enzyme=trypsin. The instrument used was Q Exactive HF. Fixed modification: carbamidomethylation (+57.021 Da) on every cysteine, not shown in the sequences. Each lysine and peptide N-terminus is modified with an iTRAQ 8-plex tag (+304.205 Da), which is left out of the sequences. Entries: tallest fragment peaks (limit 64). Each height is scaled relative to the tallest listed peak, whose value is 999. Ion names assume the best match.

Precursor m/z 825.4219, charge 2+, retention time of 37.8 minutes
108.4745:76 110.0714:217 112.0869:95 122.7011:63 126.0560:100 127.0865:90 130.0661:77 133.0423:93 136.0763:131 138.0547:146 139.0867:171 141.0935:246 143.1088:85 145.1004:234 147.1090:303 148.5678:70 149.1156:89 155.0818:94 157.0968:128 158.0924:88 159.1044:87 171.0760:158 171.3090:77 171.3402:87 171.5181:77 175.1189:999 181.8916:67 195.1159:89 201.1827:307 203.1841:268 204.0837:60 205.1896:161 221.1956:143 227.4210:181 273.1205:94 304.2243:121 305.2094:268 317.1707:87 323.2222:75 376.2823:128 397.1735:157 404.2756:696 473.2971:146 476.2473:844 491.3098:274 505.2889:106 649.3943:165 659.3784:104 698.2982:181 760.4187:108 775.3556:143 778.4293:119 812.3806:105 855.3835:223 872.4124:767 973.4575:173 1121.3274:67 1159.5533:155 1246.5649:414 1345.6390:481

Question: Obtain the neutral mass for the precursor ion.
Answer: 1648.829 Da, the result of (m/z minus 1.00728) times 2.

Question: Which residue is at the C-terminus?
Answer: That is arginine (R).

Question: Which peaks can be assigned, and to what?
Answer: y1 175.1189, y4 476.2473, y7 775.3556, y8 872.4124, y9 973.4575, y10 1159.5533, y11 1246.5649, b1 404.2756, b2 491.3098, b4 778.4293, y1-NH3 158.0924, y2-NH3 273.1205, y8-NH3 855.3835, b2-H2O 473.2971, b3-H2O 659.3784, b4-H2O 760.4187, a1 376.2823, a3 649.3943, internal PPSD 397.1735, imm. R-NH3 112.0869, cleaved tag 305.2094

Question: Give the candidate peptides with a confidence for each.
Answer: VSWTPPSDSVDR
Confidence in the match: 99%

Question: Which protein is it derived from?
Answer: Collagen type XII alpha 1 chain (COL12A1, A0A452F8J7), residues 1400 to 1411 (not unique: other genes encoding it, 2).

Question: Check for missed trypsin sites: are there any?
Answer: Zero.

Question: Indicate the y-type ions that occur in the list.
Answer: y1, y4, y7, y8, y9, y10 and y11.